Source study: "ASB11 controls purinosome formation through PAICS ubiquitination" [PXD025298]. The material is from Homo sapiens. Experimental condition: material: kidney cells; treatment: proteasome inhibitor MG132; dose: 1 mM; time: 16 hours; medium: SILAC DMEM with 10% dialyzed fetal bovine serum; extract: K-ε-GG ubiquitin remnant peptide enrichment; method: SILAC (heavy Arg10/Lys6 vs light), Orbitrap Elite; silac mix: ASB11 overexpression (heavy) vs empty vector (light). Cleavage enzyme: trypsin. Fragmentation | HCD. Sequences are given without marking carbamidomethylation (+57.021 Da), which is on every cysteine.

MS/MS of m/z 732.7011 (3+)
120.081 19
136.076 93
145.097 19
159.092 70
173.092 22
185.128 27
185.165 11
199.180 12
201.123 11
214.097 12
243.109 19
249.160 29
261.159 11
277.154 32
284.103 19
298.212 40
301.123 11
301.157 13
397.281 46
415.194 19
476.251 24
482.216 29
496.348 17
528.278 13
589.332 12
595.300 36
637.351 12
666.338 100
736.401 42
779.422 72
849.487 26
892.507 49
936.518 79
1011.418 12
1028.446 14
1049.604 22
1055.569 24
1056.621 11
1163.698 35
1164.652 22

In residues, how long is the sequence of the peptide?
Residue count: 17.

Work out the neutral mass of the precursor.
That works out to 2195.081 Da: (m/z − 1.00728) × 3.

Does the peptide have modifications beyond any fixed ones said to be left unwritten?
Affirmative: a heavy SILAC label on R17.

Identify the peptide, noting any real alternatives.
WNQQQLDDLYLIAICHR[Label:13C(6)15N(4)]
Assignment confidence: 0.99

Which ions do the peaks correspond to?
[(136.076, "imm. Y"), (159.092, "imm. W"), (185.128, "y1"), (243.109, "internal-NQ"), (249.160, "internal-LY-CO"), (277.154, "internal-LY"), (284.103, "b2-NH3"), (298.212, "internal-LIA"), (482.216, "y3"), (595.300, "y4"), (666.338, "y5"), (779.422, "y6"), (892.507, "y7"), (1011.418, "b8-NH3"), (1028.446, "b8"), (1055.569, "y8")]

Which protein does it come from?
m7GpppX diphosphatase (DCPS, Q96C86), residues 208 to 224.

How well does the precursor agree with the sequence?
Calculated m/z: 732.7013; error: -0.3 ppm.